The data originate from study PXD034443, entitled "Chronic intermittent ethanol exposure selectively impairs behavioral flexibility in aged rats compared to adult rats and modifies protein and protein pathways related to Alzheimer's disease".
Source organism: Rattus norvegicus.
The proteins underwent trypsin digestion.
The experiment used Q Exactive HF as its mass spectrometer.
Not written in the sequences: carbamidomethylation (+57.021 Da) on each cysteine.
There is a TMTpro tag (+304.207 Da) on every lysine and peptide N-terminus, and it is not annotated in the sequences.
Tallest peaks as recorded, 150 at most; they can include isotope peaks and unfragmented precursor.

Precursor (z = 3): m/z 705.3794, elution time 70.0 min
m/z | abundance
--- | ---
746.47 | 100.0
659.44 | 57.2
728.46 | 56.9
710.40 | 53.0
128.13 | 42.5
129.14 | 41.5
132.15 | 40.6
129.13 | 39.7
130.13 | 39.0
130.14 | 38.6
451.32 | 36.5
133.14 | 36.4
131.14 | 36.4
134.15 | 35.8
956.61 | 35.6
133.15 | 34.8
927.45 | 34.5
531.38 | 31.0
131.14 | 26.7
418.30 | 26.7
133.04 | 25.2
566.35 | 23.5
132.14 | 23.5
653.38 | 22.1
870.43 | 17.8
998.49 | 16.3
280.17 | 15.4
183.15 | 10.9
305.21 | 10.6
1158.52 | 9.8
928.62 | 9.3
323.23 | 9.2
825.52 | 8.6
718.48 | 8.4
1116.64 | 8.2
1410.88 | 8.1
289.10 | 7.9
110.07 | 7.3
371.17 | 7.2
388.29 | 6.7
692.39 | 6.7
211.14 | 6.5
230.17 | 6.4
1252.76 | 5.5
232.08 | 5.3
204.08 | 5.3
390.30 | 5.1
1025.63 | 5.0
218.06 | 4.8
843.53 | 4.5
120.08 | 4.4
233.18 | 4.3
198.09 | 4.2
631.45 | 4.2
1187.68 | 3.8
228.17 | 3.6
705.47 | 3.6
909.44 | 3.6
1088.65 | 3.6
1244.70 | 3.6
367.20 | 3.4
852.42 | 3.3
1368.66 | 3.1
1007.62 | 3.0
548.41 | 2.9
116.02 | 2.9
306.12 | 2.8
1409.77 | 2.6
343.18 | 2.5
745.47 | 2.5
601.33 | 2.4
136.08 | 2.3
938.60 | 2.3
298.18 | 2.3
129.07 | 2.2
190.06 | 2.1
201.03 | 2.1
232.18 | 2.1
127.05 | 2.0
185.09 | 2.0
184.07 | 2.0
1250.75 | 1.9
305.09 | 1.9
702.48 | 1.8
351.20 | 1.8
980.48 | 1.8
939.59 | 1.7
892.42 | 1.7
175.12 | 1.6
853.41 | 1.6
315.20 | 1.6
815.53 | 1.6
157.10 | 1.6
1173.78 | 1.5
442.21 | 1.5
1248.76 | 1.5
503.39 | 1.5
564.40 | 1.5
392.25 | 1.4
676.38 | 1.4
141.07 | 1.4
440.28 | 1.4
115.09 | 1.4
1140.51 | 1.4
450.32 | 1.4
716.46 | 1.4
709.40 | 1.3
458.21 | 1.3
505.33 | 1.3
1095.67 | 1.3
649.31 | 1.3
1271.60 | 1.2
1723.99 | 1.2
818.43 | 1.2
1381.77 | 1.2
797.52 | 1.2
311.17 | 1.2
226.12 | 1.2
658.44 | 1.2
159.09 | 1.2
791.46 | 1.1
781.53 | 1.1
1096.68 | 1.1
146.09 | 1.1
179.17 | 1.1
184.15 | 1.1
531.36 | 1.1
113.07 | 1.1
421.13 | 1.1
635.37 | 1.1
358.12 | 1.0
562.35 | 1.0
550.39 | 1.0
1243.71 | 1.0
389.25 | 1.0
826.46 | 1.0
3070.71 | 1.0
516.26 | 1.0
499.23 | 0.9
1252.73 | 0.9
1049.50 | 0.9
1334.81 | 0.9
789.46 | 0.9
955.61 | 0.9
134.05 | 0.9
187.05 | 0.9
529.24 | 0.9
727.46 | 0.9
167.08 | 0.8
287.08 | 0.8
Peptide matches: {"LLQSPLCAGCGSDK": "99%"}
Calculated mass: 2113.1157 Da
Explained intensity: 87%
Organism: Rattus norvegicus
Order taken from the database: none
Fragment annotation:
128.13,reporter ion
129.07,int. AG
129.13,reporter ion
129.14,reporter ion
130.13,reporter ion
130.14,reporter ion
131.14,reporter ion
131.14,reporter ion
132.14,reporter ion
132.15,reporter ion
133.04,C(cam) immonium
133.14,reporter ion
133.15,reporter ion
134.05,C(cam) immonium 13C
134.15,reporter ion
157.10,int. SP-28
167.08,int. SP-18
183.15,int. PL-28
184.15,int. PL-28 13C
185.09,int. SP
190.06,int. GC-28
204.08,int. CA-28
211.14,int. PL
218.06,int. GC
232.08,int. CA
280.17,int. SPL-18
287.08,int. CGS-18
289.10,int. CAG
298.18,int. SPL
305.09,int. CGS
305.21,whole tag
371.17,int. PLC
390.30,a1
418.30,b1
442.21,int. PLCA
451.32,y1
458.21,int. SPLC
499.23,int. PLCAG
503.39,a2
531.38,b2
566.35,y2
631.45,a3
635.37,y3-18
653.38,y3
659.44,b3
692.39,y4-18
710.40,y4
718.48,a4
728.46,b4-18
746.47,b4
815.53,a5
825.52,b5-18
843.53,b5
852.42,y5-18
853.41,y5-17
870.43,y5
909.44,y6-18
927.45,y6
928.62,a6
938.60,b6-18
939.59,b6-17
956.61,b6
980.48,y7-18
998.49,y7
1088.65,a7
1116.64,b7
1140.51,y8-18
1158.52,y8
1187.68,b8
1244.70,b9
1271.60,y9
1368.66,y10